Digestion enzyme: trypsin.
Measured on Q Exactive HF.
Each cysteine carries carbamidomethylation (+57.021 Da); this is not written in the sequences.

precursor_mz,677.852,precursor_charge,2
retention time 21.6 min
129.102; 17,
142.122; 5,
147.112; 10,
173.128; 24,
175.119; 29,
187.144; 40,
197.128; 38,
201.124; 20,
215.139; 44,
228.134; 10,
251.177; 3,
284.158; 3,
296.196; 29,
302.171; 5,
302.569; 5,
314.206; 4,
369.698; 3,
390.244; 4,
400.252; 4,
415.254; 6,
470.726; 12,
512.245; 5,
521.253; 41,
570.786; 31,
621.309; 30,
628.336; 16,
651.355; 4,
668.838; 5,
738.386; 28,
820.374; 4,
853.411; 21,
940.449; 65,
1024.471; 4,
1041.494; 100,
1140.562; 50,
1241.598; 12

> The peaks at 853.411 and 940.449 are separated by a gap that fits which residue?
The spacing of 87.038 matches serine (S), whose residue mass is 87.032.

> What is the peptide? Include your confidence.
ITVTSDSNFSKR
Confidence: 0.99

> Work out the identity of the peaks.
y1: 175.119
y3: 390.244
y5: 651.355
y6: 738.386
y6++: 369.698
y7: 853.411
y8: 940.449
y8++: 470.726
y9: 1041.494
y9++: 521.253
y10: 1140.562
y10++: 570.786
y11: 1241.598
y11++: 621.309
b2: 215.139
b3: 314.206
b4: 415.254
y9-NH3: 1024.471
y9-H2O++: 512.245
b2-H2O: 197.128
b3-H2O: 296.196
a2: 187.144
precursor-H2O++: 668.838
internal-TV-CO: 173.128
internal-TV: 201.124
internal-TVT-H2O: 284.158
internal-TVT: 302.171